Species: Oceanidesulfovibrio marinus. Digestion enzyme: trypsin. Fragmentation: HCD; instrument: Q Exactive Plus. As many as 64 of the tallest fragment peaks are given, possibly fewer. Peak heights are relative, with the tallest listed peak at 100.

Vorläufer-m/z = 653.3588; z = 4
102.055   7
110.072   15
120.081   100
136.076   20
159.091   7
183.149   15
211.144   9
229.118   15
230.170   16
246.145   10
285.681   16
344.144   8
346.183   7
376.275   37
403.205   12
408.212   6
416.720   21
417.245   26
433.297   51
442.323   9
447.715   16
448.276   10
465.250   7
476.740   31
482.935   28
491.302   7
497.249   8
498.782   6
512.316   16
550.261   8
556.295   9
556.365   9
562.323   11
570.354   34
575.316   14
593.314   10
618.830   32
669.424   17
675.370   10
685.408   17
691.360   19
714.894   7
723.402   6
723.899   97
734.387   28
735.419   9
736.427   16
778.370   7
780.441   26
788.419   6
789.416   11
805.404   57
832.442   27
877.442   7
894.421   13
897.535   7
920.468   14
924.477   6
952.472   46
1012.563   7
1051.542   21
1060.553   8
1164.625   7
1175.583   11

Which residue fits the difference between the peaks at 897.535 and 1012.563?
A residue mass of 115.027, that of aspartate (D), matches the observed gap of 115.028.

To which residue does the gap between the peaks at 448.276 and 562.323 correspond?
Taking the difference yields 114.047, in agreement with asparagine (N), residue mass 114.043.

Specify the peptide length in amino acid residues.
Number of residues: 19.

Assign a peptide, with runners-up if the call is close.
[TMT6plex]-AFNENFVLPLSHDEVVHGK[TMT6plex] (confidence 99%)

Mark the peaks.
102.055 -> imm. E, 110.072 -> imm. H, 120.081 -> imm. F, 183.149 -> internal LP-CO, 211.144 -> internal LP, 229.118 -> internal EV, 230.170 -> whole tag, 285.681 -> y3++, 344.144 -> internal DEV, 376.275 -> y1, 433.297 -> y2, 448.276 -> b2, 482.935 -> y11+++, 550.261 -> internal PLSHD, 562.323 -> b3, 570.354 -> y3, 575.316 -> y8++, 618.830 -> y9++, 669.424 -> y4, 675.370 -> y10++, 691.360 -> b4, 714.894 -> y11-H2O++, 723.899 -> y11++, 780.441 -> y12++, 805.404 -> b5, 897.535 -> y6, 924.477 -> a6, 952.472 -> b6, 1012.563 -> y7, 1051.542 -> b7, 1164.625 -> b8

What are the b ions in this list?
b2, b3, b4, b5, b6, b7 and b8.